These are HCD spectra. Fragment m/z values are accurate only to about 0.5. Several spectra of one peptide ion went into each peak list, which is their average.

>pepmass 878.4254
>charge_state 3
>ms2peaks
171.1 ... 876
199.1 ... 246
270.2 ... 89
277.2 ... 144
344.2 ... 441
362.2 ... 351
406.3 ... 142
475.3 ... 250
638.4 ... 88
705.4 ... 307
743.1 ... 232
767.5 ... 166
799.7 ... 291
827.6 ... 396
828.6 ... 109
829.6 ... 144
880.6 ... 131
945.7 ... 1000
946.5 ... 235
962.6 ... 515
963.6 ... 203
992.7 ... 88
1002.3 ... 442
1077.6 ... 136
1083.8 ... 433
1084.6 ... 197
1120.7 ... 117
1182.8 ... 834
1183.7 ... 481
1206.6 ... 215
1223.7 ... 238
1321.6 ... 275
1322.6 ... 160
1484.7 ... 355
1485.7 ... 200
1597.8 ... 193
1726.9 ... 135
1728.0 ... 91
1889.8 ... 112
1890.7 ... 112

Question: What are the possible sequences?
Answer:
#1 VAVPTYIYELYDEDTRPGSTSEK: 0.99

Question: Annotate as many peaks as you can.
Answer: 945.7 [y16^2], 171.1 [b2], 1182.8 [y20^2], 962.6 [y9], 1002.3 [y17^2], 1083.8 [y18^2], 827.6 [b14-H2O^2], 1484.7 [y13], 705.4 [y7], 799.7 [y14^2], 1321.6 [y12], 743.1 [y13^2], 1206.6 [y11], 963.6 [y9 13C], 1485.7 [y13 13C], 1597.8 [y14], 1322.6 [y12 13C], 1077.6 [y10], 1726.9 [y15], 1889.8 [y16], 1890.7 [y16 13C], 1728.0 [y15 13C], 270.2 [b3]

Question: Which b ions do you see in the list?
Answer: b2 and b3.